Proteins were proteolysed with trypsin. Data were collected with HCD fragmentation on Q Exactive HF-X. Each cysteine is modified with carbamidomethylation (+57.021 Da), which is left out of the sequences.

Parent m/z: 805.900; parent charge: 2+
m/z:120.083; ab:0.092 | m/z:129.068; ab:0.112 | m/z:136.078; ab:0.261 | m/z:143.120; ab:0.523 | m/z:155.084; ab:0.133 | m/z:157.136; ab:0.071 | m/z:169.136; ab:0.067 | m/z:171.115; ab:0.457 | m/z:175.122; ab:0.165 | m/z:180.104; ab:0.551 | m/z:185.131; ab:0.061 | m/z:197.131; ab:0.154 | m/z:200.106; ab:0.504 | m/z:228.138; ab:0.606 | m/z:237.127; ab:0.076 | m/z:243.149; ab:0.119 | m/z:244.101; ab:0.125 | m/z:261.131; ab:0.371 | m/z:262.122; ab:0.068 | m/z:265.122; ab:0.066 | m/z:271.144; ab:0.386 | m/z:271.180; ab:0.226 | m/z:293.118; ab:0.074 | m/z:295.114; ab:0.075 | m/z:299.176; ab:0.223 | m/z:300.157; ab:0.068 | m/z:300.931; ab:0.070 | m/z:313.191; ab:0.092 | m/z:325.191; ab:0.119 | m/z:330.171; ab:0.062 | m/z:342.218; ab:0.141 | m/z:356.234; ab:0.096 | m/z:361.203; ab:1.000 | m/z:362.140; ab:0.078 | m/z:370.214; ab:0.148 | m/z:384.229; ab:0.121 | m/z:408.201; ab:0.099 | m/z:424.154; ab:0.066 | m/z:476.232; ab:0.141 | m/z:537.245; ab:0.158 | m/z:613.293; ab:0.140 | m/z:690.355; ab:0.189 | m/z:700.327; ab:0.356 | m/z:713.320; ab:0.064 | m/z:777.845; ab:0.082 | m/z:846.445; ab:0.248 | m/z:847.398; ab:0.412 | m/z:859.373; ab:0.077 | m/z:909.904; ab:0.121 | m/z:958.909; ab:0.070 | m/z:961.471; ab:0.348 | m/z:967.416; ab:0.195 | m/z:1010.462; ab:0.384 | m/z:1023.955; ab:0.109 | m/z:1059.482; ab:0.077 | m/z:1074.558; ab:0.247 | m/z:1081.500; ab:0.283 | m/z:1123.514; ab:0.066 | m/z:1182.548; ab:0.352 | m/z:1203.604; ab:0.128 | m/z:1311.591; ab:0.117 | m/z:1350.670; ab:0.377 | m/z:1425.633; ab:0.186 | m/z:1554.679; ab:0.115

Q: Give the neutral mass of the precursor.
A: 1609.785 Da = 2 × (m/z − 1.00728).

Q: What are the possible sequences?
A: IM(+15.99)FEIDGVSEEVAR
Match confidence: firm

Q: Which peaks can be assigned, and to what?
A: 1350.670 y12 | 261.131 b2 | 961.471 y9 | 846.445 y8 | 1074.558 y10 | 690.355 y6 | 175.122 y1 | 537.245 b4 | 197.131 b2-CH4SO | 1203.604 y11 | 408.201 b3 | 120.083 imm F

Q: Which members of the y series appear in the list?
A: y1, y6, y8, y9, y10, y11 and y12.

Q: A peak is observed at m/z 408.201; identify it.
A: At m/z 408.201: b3, corresponding to the first 3 residues (IMF), charge 1+.

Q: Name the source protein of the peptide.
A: Large ribosomal subunit protein uL16 (rplP, A0A2R7ZTQ1, Carnobacterium divergens), residues 102 to 115.